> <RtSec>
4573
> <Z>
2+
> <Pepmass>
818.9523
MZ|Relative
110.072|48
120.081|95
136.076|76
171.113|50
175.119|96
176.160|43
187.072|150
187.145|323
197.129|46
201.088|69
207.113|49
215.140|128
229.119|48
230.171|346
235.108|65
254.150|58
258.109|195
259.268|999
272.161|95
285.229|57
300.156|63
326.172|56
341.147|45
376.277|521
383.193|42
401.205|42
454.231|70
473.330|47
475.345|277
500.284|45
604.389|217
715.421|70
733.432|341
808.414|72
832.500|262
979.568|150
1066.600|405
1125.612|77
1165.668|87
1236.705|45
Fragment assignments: 376.28 = y(1) +K(+229.16), 475.35 = y(2) +V, 604.39 = y(3) +E, 733.43 = y(4) +E, 832.50 = y(5) +V, 979.57 = y(6) +F, 1066.60 = y(7) +S, 1165.67 = y(8) +V, 1236.71 = y(9) +A, 215.14 = b(2) +TL, 272.16 = b(3) +G, 401.21 = b(4) +E, 715.42 = y(4)-H2O, 197.13 = b(2)-H2O, 254.15 = b(3)-H2O, 383.19 = b(4)-H2O, 454.23 = b(5)-H2O, 187.15 = a(2), 171.11 = int LG, 187.07 = int GE, 201.09 = int EA, 207.11 = int SF-CO, 229.12 = int VE, 235.11 = int SF, 258.11 = int GEA, 300.16 = int LGE, 120.08 = immonium F, 230.17 = cleaved tag
Sequences that fit:
1. TLGEAVSFVEEVK(+229.16) | 0.99
Modified residues: a TMT 6/10/11-plex tag on K13; Molecular formula: C71[13C]4H122N15[15N]O24; Monoisotopic mass: 1635.8922 Da; Error: -1.3 ppm; Matched intensity: 72%; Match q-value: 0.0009; From protein: Triosephosphate isomerase (tpiA, P27876); Location: 15-27; Organism: Bacillus subtilis; Precursor neutral mass: 1635.890 Da; Order taken from the database: T1-L2

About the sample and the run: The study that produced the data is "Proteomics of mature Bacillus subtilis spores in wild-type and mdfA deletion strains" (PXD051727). This sample is of Bacillus subtilis PY79 origin. Conditions of this sample: strain: PY79; material: mature spores; extract: high pH reversed-phase peptide fraction; fraction: 1. Protease: trypsin. Instrument used: Orbitrap Fusion.